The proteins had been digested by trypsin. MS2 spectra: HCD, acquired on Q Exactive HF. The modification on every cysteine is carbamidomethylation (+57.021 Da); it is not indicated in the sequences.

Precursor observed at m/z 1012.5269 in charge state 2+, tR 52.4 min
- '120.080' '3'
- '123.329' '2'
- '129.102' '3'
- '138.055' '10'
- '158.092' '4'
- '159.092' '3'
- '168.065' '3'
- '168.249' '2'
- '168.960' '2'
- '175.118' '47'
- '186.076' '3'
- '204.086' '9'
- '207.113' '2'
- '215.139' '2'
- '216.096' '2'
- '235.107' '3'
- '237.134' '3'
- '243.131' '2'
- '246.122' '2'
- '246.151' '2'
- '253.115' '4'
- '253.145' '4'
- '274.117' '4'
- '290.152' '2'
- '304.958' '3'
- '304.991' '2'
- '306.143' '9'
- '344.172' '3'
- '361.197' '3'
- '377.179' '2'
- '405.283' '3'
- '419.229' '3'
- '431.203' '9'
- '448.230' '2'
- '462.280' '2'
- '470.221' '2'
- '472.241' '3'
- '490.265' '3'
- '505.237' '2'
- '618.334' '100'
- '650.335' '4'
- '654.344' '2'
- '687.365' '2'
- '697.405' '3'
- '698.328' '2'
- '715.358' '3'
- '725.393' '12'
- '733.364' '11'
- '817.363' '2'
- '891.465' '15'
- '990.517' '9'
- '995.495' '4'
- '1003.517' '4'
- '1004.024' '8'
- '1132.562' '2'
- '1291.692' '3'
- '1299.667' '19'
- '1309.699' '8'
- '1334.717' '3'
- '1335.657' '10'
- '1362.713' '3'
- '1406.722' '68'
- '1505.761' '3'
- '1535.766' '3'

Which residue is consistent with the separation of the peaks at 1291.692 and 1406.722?
A gap of 115.030 fits asparagine (N) with deamidation, residue mass 115.027.

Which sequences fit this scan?
LETGAPRPPATVTN[Deamidated]AVSWR
Confidence: almost certain
Close rivals: none

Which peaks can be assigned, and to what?
158.09  y(1)-17
159.09  Imm-W
175.12  y(1)
215.14  a(2)
243.13  b(2)
246.12  int SW-28
274.12  int SW
344.17  y(2)-17
361.20  y(2)
431.20  y(3)-17
448.23  y(3)
472.24  b(5)
618.33  y(5)
650.34  y(12)^2
715.36  y(6)-18
725.39  b(7)
733.36  y(6)
891.47  y(17)^2
990.52  b(10)
1003.52  prec-18^2
1004.02  prec-17^2
1291.69  b(13)
1299.67  y(12)
1406.72  b(14)

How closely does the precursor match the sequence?
A theoretical m/z of 1012.5316 puts the error at -4.7 ppm.